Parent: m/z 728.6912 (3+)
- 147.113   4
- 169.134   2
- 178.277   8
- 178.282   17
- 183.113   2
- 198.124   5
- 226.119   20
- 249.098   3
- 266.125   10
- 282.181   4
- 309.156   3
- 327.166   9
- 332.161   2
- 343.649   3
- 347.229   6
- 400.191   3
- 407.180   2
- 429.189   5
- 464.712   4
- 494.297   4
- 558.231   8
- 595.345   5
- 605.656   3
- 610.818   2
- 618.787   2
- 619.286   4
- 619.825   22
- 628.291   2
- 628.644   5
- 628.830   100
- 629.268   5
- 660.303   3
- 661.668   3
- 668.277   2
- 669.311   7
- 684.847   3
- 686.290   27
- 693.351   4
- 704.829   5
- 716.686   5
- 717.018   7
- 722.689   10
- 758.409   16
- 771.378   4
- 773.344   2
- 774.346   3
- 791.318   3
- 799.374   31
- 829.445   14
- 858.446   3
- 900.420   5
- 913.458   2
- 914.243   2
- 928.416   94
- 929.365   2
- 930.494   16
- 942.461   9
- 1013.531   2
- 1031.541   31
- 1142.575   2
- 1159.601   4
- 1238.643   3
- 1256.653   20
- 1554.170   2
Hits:
1) HQYEAGLEPQTTAYTFTVK, 0.99
Mods: none | Molecular formula: C99H146N24O32 | Calculated mass: 2183.0535 Da | Error: -0.8 ppm | Explained intensity: 83% | Backbone bonds with an ion: 16 of 18 | Protein: D-alanine aminotransferase (dat, O07597) | Residues: 100-118 | Organism: Bacillus subtilis
Fragment matches:
147.113 → y(1)+
347.229 → y(3)+
494.297 → y(4)+
595.345 → y(5)+
758.409 → y(6)+
829.445 → y(7)+
930.494 → y(8)+
1031.541 → y(9)+
1159.601 → y(10)+
1256.653 → y(11)+
628.830 → y(11)++
693.351 → y(12)++
266.125 → b(2)+
429.189 → b(3)+
558.231 → b(4)+
629.268 → b(5)+
686.290 → b(6)+
343.649 → b(6)++
799.374 → b(7)+
400.191 → b(7)++
928.416 → b(8)+
464.712 → b(8)++
1013.531 → y(9)-H2O+
1142.575 → y(10)-NH3+
1238.643 → y(11)-H2O+
619.825 → y(11)-H2O++
249.098 → b(2)-NH3+
668.277 → b(6)-H2O+
618.787 → b(11)-H2O++
669.311 → b(12)-H2O++
704.829 → b(13)-H2O++
771.378 → a(7)+
900.420 → a(8)+
722.689 → precursor-H2O+++
198.124 → internal-PQ-CO
226.119 → internal-PQ
309.156 → internal-PQT-H2O
327.166 → internal-PQT

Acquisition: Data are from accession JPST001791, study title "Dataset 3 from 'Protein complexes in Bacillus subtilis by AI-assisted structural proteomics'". The biological source of the sample is Bacillus subtilis subsp. subtilis str. 168. Experimental condition: strain: 168; material: cells, soluble proteome; treatment: in-cell crosslinking with DSSO; extract: crosslinked peptides enriched by cation exchange and size exclusion chromatography. The protease here was trypsin. Run on Orbitrap Fusion Lumos.